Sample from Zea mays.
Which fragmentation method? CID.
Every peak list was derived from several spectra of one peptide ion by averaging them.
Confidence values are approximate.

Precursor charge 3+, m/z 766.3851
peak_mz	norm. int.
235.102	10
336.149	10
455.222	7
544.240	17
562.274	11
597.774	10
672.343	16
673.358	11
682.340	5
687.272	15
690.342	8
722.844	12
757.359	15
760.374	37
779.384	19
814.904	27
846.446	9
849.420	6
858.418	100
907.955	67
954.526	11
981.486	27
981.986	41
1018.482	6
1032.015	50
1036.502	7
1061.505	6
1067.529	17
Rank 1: YATFVSAILNSHTNDSSQLTK
Probability: 0.90
Mods: none; Calculated monoisotopic mass: 2296.1335 Da; Matched intensity: 73%; Bond coverage: 9 of 20; Order taken from the database: L9-N14, D15-K21
Matched peaks: 235.102 -> b2, 336.149 -> b3, 722.844 -> y13^2+, 760.374 -> b14^2+, 779.384 -> y14^2+, 814.904 -> y15^2+, 849.420 -> y16-18^2+, 858.418 -> y16^2+, 907.955 -> y17^2+, 981.486 -> y18^2+, 981.986 -> y18^2+ M+1, 1032.015 -> y19^2+, 1067.529 -> y20^2+